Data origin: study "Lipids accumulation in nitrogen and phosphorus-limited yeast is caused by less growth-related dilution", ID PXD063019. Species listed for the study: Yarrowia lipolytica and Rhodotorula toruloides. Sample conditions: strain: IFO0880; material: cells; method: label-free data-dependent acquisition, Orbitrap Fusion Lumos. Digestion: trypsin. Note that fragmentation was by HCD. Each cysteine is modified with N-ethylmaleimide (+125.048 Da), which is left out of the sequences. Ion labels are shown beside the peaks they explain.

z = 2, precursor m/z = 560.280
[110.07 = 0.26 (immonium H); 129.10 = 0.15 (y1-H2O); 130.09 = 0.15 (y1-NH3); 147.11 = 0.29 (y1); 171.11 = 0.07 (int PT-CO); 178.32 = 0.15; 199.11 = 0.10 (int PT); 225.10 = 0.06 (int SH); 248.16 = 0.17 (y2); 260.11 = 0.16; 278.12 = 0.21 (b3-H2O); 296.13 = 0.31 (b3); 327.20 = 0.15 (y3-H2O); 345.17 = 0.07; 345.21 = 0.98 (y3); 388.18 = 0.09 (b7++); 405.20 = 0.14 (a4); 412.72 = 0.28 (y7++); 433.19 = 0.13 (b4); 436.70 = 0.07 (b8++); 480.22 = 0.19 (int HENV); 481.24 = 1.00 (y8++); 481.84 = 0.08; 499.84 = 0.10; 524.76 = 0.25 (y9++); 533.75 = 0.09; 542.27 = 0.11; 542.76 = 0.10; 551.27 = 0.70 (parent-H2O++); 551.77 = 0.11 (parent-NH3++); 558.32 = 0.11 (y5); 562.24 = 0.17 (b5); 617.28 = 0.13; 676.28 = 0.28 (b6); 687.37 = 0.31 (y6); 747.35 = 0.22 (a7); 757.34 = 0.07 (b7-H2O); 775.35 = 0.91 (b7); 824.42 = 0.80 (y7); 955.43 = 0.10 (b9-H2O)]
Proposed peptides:
#1 ASHHENVPTK, confident
Mods: none | Elemental formula: C47H74N16O16 | Matched intensity: 90% | Cleavages seen: 9 of 9 | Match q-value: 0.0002 | Observed mass: 1118.545 Da | Peptide ends: one end was not made by the enzyme